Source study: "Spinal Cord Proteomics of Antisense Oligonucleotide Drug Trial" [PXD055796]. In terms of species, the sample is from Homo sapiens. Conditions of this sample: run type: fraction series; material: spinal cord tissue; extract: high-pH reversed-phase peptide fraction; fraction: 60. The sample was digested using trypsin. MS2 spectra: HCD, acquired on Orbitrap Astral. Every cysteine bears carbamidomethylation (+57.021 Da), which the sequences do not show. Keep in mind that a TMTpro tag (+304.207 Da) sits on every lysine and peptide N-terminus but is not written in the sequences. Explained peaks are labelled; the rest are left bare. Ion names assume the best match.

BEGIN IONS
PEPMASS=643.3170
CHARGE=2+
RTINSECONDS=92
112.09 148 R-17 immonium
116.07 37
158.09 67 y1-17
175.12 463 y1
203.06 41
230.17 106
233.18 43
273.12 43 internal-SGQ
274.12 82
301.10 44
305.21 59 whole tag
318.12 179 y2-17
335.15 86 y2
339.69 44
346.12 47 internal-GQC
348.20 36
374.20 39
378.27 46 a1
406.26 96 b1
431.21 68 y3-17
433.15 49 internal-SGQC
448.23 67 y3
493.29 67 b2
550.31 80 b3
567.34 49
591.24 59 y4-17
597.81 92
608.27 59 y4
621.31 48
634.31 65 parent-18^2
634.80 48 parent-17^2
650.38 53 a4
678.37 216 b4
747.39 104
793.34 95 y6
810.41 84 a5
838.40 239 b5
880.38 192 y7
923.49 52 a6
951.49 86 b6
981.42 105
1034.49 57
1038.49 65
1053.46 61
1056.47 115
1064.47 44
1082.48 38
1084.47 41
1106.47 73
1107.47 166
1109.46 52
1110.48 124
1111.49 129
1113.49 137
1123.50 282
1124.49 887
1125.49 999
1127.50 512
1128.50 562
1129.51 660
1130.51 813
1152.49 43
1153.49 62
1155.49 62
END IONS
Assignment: TSGQCLCR
Est. probability: 0.99
Not ruled out: none
Elemental formula: C44[13C]7H89N15[15N]2O17S2; Monoisotopic mass: 1284.6239 Da; Precursor error: -3.5 ppm; Precursor neutral mass: 1284.619 Da